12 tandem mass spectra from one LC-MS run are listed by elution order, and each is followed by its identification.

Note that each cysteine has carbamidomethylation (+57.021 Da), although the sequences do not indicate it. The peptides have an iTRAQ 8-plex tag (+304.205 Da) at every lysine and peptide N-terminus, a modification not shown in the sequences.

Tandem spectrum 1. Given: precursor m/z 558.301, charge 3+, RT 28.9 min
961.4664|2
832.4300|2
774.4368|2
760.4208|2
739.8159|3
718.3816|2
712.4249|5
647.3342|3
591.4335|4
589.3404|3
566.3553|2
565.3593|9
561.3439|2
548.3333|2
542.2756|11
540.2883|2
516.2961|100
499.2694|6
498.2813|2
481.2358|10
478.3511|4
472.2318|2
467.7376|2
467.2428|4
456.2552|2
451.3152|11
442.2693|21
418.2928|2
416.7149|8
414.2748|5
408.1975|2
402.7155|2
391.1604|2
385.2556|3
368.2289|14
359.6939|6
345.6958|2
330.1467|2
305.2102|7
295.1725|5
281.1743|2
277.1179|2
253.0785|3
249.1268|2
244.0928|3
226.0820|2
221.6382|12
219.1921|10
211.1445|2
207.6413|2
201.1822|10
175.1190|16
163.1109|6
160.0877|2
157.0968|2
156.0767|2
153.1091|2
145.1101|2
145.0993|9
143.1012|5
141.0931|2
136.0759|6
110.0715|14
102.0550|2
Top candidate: HFENEFNK
Match confidence: 0.99
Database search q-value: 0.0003; Residues whose order the peaks leave open: none
Peak annotations: 451.32 = y1, 565.36 = y2, 712.42 = y3, 442.27 = b1, 221.64 = b1 2+, 589.34 = b2, 295.17 = b2 2+, 718.38 = b3, 359.69 = b3 2+, 832.43 = b4, 416.71 = b4 2+, 961.47 = b5, 481.24 = b5 2+, 548.33 = y2-NH3, 408.20 = b4-NH3 2+, 472.23 = b5-H2O 2+, 414.27 = a1, 561.34 = a2, 391.16 = internal-FEN, 102.06 = E immonium, 110.07 = H immonium, 305.21 = tag ion

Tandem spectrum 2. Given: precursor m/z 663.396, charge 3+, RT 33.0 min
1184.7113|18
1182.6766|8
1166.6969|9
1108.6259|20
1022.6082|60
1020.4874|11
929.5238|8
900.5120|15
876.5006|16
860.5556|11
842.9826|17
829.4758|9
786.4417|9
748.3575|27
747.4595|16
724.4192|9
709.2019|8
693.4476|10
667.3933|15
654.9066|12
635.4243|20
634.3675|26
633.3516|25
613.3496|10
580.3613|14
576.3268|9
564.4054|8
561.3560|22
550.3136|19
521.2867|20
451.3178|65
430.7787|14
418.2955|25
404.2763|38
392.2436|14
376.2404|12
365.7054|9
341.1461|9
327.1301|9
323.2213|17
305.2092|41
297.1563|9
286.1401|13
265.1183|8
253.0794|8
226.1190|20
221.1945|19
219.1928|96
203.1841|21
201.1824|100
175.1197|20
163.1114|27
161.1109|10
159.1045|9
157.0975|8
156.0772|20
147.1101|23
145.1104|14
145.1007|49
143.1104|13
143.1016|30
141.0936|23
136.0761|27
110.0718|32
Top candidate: AQEPVAVEPQAIK
Match confidence: 0.90
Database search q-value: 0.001; Residues whose order the peaks leave open: A1-E3, P4-V5, V7-E8, P9-A11
Peak annotations: 451.32 = y1, 564.41 = y2, 860.56 = y5, 430.78 = y5 2+, 580.36 = y8 2+, 633.35 = b3, 829.48 = b5, 900.51 = b6

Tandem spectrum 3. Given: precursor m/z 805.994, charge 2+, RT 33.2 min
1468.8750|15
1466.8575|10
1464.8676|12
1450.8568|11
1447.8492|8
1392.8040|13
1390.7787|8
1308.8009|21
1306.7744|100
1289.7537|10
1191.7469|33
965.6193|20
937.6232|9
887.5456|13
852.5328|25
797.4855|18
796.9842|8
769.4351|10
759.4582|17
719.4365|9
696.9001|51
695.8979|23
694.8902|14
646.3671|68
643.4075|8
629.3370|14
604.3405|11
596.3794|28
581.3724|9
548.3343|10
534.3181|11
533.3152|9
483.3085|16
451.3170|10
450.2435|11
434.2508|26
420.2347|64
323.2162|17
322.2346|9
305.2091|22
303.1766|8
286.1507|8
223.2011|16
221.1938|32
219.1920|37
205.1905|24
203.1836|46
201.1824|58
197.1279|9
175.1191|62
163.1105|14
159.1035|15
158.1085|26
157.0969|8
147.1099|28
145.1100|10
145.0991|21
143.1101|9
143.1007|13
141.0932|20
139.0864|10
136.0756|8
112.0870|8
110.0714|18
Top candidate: DKIPVFQR
Match confidence: 0.98
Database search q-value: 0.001; Residues whose order the peaks leave open: P4-V5
Peak annotations: 175.12 = y1, 303.18 = y2, 450.24 = y3, 646.37 = y5, 759.46 = y6, 1191.75 = y7, 596.38 = y7 2+, 420.23 = b1, 852.53 = b2, 965.62 = b3, 581.37 = b5 2+, 1308.80 = b6, 286.15 = y2-NH3, 629.34 = y5-NH3, 937.62 = a3, 796.98 = precursor-H2O 2+, 797.49 = precursor-NH3 2+, 112.09 = R-NH3 immonium, 305.21 = tag ion

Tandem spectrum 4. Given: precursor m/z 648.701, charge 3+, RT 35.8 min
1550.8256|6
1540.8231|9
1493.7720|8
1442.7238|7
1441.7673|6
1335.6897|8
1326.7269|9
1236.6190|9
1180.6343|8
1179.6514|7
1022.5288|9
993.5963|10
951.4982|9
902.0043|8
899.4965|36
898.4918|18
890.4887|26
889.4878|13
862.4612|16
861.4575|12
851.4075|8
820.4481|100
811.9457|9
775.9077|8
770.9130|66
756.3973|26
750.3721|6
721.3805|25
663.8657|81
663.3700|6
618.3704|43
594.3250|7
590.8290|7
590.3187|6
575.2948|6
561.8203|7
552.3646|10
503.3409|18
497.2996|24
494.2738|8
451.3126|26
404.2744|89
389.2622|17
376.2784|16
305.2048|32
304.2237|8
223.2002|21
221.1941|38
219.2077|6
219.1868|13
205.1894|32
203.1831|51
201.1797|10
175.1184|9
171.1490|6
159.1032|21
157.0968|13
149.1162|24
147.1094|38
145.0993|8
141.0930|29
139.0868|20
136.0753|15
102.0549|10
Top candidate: VVDFGESEAVRK
Match confidence: 0.99
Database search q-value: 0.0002; Residues whose order the peaks leave open: S7-E8, A9-R11
Peak annotations: 451.31 = y1, 389.26 = y4 2+, 993.60 = y6, 497.30 = y6 2+, 561.82 = y7 2+, 1179.65 = y8, 1326.73 = y9, 663.87 = y9 2+, 1441.77 = y10, 721.38 = y10 2+, 1540.82 = y11, 770.91 = y11 2+, 404.27 = b1, 503.34 = b2, 618.37 = b3, 951.50 = b6, 1493.77 = b11, 376.28 = a1, 102.05 = E immonium

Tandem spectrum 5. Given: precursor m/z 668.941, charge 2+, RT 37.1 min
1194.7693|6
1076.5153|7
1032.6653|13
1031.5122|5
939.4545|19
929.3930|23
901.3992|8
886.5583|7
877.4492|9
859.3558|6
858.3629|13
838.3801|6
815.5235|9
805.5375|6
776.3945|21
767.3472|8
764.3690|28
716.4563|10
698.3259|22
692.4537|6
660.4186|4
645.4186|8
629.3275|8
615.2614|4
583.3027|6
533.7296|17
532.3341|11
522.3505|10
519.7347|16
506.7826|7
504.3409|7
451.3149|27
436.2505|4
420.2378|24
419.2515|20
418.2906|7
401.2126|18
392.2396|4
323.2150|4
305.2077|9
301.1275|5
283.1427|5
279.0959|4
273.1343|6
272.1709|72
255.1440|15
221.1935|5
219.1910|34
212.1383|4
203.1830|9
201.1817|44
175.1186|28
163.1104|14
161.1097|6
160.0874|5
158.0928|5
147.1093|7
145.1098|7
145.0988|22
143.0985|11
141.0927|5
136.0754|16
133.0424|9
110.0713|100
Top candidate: NILAVAK
Match confidence: 0.90
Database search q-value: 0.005; Residues whose order the peaks leave open: none
Peak annotations: 451.31 = y1, 522.35 = y2, 692.45 = y4, 805.54 = y5, 419.25 = b1, 532.33 = b2, 645.42 = b3, 716.46 = b4, 815.52 = b5, 886.56 = b6, 504.34 = a2, 660.42 = precursor-NH3 2+, 305.21 = tag ion
Looks chimeric with: DYDCAHYFIDEPR/3 at m/z 668.97, with 175.12 = y1, 272.17 = y2, 401.21 = y3, 698.33 = b3, 929.39 = b5, 939.45 = y7

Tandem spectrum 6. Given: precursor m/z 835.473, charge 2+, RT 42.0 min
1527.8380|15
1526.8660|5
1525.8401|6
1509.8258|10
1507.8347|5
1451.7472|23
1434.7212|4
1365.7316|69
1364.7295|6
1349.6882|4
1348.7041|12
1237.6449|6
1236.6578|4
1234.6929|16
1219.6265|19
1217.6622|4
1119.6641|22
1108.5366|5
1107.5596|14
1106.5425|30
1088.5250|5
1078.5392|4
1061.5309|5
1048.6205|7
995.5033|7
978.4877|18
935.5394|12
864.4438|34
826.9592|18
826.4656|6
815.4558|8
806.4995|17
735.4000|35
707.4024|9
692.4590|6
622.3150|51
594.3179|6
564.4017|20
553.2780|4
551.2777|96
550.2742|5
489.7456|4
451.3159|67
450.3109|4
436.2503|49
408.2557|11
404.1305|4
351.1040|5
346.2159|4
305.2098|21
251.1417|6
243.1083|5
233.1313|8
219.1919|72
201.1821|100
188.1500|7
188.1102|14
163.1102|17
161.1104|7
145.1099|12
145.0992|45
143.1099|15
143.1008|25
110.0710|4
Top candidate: MDALENQLK
Match confidence: 0.99
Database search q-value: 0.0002; Residues whose order the peaks leave open: none
Peak annotations: 451.32 = y1, 564.40 = y2, 692.46 = y3, 806.50 = y4, 935.54 = y5, 1048.62 = y6, 1119.66 = y7, 1234.69 = y8, 436.25 = b1, 551.28 = b2, 622.32 = b3, 735.40 = b4, 864.44 = b5, 978.49 = b6, 1106.54 = b7, 1219.63 = b8, 1217.66 = y8-NH3, 1088.53 = b7-H2O, 408.26 = a1, 594.32 = a3, 707.40 = a4, 826.47 = precursor-H2O 2+, 826.96 = precursor-NH3 2+, 243.11 = internal-NQ, 305.21 = tag ion

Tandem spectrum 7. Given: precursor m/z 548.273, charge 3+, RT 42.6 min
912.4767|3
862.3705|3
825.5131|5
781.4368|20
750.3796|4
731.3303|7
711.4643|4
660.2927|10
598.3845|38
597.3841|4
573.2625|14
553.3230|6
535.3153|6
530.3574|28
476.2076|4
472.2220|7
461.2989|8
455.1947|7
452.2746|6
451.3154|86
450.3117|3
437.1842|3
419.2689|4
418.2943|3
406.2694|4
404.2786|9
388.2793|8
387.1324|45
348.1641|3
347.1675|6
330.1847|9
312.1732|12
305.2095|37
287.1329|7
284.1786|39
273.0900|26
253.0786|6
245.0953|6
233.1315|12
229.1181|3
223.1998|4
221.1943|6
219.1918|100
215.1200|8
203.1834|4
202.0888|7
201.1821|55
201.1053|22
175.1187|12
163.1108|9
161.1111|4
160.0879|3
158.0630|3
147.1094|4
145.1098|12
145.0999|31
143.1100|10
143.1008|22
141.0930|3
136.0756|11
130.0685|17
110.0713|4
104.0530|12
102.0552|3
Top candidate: FTLDMASPEGDR
Match confidence: 0.90
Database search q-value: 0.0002; Residues whose order the peaks leave open: L3-D4, G10-D11
Peak annotations: 175.12 = y1, 347.17 = y3, 476.21 = y4, 573.26 = y5, 287.13 = y5 2+, 660.29 = y6, 731.33 = y7, 862.37 = y8, 452.27 = b1, 553.32 = b2, 781.44 = b4, 912.48 = b5, 535.32 = b2-H2O, 102.06 = E immonium, 104.05 = M immonium, 305.21 = tag ion

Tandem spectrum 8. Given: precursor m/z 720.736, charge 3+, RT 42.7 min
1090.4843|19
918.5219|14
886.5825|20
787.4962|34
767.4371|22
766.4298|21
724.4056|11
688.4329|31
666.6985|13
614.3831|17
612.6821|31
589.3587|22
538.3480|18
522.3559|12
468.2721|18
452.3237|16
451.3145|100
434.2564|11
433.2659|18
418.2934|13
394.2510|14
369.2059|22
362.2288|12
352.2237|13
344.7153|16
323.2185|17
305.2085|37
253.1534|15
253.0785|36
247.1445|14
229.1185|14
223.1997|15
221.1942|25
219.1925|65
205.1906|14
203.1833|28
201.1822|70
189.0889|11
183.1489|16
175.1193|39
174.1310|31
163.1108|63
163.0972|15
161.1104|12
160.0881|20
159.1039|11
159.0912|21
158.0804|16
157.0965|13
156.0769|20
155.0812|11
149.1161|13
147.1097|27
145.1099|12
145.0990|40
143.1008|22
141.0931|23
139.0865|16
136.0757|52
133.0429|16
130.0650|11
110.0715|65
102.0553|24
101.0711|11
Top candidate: GLNVVVVEEDSTYK
Match confidence: 0.99
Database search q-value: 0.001; Residues whose order the peaks leave open: L2-N3, V7-T12
Peak annotations: 451.31 = y1, 614.38 = y2, 362.23 = b1, 589.36 = b3, 688.43 = b4, 787.50 = b5, 886.58 = b6, 102.06 = E immonium, 136.08 = Y immonium

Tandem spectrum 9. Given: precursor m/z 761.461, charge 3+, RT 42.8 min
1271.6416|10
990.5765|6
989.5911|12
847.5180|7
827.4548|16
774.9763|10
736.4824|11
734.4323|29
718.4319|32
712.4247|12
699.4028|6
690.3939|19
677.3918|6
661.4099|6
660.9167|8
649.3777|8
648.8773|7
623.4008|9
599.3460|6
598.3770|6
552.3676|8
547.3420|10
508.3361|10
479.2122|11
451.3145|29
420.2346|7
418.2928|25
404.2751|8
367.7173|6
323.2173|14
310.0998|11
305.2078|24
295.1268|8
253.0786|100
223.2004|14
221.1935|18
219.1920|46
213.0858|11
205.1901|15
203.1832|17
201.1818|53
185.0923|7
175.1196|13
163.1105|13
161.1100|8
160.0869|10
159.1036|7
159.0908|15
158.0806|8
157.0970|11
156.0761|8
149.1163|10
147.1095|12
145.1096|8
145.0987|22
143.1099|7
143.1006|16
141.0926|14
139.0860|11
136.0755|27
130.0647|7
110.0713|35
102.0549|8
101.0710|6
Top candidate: IEIKLDDIPEGK
Match confidence: 0.99
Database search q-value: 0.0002; Residues whose order the peaks leave open: I3-D6, P9-E10
Peak annotations: 451.31 = y1, 508.34 = y2, 734.43 = y4, 367.72 = y4 2+, 847.52 = y5, 418.29 = b1, 547.34 = b2, 660.92 = b6 2+, 718.43 = b7 2+, 774.98 = b8 2+, 102.05 = E immonium

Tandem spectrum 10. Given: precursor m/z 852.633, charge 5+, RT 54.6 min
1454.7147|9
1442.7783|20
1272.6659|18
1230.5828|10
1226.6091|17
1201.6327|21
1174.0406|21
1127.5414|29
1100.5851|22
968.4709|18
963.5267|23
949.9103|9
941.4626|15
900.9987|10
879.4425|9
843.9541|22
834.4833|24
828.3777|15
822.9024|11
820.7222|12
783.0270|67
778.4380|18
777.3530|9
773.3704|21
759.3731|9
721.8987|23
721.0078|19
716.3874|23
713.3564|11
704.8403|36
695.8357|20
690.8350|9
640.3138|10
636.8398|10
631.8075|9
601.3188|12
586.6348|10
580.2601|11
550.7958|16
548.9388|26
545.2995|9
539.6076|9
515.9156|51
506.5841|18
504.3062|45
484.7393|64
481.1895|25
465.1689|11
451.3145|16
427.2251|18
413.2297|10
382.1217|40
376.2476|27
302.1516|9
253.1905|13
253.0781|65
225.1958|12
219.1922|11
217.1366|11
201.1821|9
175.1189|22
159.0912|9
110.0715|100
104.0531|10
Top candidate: AQPDHDPNTQHVLCGADADLIMLGLATHEANFTIIR
Match confidence: 0.99
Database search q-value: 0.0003; Residues whose order the peaks leave open: P3-D4, P7-Q10, C14-D17, A18-D19, G24-L25, A30-I35
Peak annotations: 175.12 = y1, 834.48 = y7, 963.53 = y8, 1100.59 = y9, 550.80 = y9 2+, 1201.63 = y10, 601.32 = y10 2+, 1272.67 = y11, 636.84 = y11 2+, 1442.78 = y13, 721.90 = y13 2+, 778.44 = y14 2+, 843.95 = y15 2+, 376.25 = b1, 504.31 = b2, 716.39 = b4, 427.23 = b5 2+, 968.47 = b6, 484.74 = b6 2+, 704.84 = b10 2+, 773.37 = b11 2+, 515.92 = b11 3+, 822.90 = b12 2+, 548.94 = b12 3+, 879.44 = b13 2+, 586.63 = b13 3+, 721.01 = b17 3+, 1174.04 = b19 2+, 783.03 = b19 3+, 1230.58 = b20 2+, 820.72 = b20 3+, 631.81 = b9-H2O 2+, 695.84 = b10-H2O 2+, 302.15 = internal-MLG, 104.05 = M immonium, 110.07 = H immonium

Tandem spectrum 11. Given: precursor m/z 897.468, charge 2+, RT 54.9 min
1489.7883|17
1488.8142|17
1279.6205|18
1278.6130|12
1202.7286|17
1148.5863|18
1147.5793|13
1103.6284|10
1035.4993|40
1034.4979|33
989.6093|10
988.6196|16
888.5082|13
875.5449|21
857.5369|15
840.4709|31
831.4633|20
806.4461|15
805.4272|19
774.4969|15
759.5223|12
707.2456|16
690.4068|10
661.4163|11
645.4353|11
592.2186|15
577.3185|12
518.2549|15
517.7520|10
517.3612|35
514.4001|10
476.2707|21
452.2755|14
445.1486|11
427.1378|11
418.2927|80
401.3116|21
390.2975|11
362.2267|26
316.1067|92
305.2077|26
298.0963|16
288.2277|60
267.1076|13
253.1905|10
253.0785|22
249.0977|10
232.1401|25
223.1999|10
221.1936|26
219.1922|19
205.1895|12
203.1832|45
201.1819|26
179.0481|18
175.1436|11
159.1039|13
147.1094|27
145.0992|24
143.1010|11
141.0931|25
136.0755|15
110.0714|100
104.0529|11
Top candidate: LVSGLTLVDFEHC
Match confidence: 0.99
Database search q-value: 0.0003; Residues whose order the peaks leave open: S3-G4
Peak annotations: 179.05 = y1, 316.11 = y2, 445.15 = y3, 592.22 = y4, 707.25 = y5, 418.29 = b1, 517.36 = b2, 661.42 = b4, 774.50 = b5, 875.54 = b6, 988.62 = b7, 1202.73 = b9, 298.10 = y2-H2O, 427.14 = y3-H2O, 857.54 = b6-H2O, 390.30 = a1, 110.07 = H immonium

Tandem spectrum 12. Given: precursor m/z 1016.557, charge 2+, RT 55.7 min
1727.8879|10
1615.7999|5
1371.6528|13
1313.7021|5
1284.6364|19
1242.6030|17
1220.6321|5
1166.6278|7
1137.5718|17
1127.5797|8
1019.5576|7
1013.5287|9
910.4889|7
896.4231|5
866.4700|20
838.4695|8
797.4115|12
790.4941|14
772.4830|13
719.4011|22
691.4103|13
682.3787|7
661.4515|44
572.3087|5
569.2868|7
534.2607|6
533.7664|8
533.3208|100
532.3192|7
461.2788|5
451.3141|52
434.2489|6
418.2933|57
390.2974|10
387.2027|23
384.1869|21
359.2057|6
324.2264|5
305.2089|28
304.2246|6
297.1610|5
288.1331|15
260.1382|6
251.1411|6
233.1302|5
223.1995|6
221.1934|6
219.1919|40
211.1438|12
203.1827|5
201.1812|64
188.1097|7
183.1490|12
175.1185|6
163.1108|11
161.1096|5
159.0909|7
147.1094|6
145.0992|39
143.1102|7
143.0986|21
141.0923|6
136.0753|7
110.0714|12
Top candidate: IDWFFNDEPLK
Match confidence: 0.99
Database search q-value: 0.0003; Residues whose order the peaks leave open: P9-L10
Peak annotations: 451.31 = y1, 661.45 = y3, 790.49 = y4, 1019.56 = y6, 1166.63 = y7, 1313.70 = y8, 418.29 = b1, 533.32 = b2, 719.40 = b3, 866.47 = b4, 1013.53 = b5, 1127.58 = b6, 1242.60 = b7, 1371.65 = b8, 772.48 = y4-H2O, 390.30 = a1, 691.41 = a3, 838.47 = a4, 183.15 = internal-PL-CO, 211.14 = internal-PL, 159.09 = W immonium, 305.21 = tag ion

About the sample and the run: The biological source of the sample is Penaeus vannamei. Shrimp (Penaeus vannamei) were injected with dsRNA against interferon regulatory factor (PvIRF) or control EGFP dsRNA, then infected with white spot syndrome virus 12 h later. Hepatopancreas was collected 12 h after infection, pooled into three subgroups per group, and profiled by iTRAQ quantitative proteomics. Experimental condition: material: hepatopancreas; treatment: white spot syndrome virus infection; time: 12 h post infection. For digestion, trypsin was used. The instrument used was Q Exactive HF.